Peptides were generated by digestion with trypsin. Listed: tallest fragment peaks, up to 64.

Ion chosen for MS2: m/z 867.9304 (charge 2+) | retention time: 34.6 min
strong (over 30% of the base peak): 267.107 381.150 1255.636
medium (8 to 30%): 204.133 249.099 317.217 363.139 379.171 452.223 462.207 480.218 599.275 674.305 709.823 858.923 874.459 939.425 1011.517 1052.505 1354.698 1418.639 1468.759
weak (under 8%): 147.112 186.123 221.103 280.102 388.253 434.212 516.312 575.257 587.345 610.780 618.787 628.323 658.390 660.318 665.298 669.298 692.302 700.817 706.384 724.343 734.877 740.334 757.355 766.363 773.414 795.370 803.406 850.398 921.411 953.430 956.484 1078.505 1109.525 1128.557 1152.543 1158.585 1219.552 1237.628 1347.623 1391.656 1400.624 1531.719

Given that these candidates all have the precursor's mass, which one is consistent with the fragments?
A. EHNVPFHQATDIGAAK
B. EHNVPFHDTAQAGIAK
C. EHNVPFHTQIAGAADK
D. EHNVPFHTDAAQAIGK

Option D. b and y ions matched to peaks: 14 for A, 19 for B, 15 for C and 27 for D.

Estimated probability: 0.99
Peak assignments: y1 at 147.11 | y2 at 204.13 | y3 at 317.22 | y4 at 388.25 | y5 at 516.31 | y6 at 587.35 | y7 at 658.39 | y8 at 773.41 | y9 at 874.46 | y10 at 1011.52 | y11 at 1158.59 | y12 at 1255.64 | y12²⁺ at 628.32 | y13 at 1354.70 | y14 at 1468.76 | y14²⁺ at 734.88 | y15²⁺ at 803.41 | b2 at 267.11 | b3 at 381.15 | b4 at 480.22 | b6 at 724.34 | b11 at 1219.55 | b12²⁺ at 674.31 | b13 at 1418.64 | b13²⁺ at 709.82 | b14 at 1531.72 | b14²⁺ at 766.36 | y2-H2O at 186.12 | y12-H2O at 1237.63 | b2-H2O at 249.10 | b3-H2O at 363.14 | b4-H2O at 462.21 | b12-H2O²⁺ at 665.30 | b13-H2O at 1400.62 | b13-H2O²⁺ at 700.82 | b14-H2O²⁺ at 757.36 | a4 at 452.22 | parent-H2O²⁺ at 858.92 | PFHTDA internal at 669.30